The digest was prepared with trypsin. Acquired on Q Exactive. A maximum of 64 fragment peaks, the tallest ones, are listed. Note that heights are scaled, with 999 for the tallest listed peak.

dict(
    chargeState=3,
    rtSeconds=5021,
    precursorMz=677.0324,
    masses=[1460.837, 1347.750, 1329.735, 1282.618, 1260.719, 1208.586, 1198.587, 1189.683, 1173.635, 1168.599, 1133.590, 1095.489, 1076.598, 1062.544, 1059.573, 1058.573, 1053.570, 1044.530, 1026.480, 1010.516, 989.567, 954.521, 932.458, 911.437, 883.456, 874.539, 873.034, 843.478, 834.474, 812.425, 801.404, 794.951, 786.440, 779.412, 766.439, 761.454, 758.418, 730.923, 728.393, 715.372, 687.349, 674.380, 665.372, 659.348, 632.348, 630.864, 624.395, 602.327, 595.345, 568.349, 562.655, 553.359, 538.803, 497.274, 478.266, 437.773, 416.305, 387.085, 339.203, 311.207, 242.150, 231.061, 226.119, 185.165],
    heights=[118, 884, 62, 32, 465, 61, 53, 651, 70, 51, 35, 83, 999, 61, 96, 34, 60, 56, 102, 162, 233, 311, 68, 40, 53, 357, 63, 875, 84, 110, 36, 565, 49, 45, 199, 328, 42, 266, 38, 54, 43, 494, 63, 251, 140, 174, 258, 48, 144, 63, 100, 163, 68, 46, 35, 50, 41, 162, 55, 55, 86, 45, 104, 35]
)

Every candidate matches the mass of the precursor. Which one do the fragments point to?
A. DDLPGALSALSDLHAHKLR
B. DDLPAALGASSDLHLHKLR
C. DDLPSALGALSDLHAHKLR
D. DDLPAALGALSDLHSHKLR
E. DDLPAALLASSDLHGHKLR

Selected: A, DDLPGALSALSDLHAHKLR. b and y ions matched to peaks: 20 for A, 6 for B, 16 for C, 5 for D and 5 for E.

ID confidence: high, 99%
Fragment assignments:
1076.60  y9
1347.75  y12
843.48  y16 2+
1189.68  y10
794.95  y15 2+
674.38  y12 2+
1260.72  y11
874.54  y7
761.45  y6
730.92  y13 2+
624.40  y5
989.57  y8
766.44  y14 2+
630.86  y11 2+
553.36  y4
595.35  y10 2+
1460.84  y13
226.12  internal PGA
562.66  y16 3+
1059.57  y9-NH3
242.15  internal GAL
834.47  y16-H2O 2+
538.80  y9 2+
665.37  y12-H2O 2+
1329.74  y12-H2O
339.20  internal LPGA
437.77  y7 2+
786.44  y15-NH3 2+
497.27  internal PGALSA
231.06  b2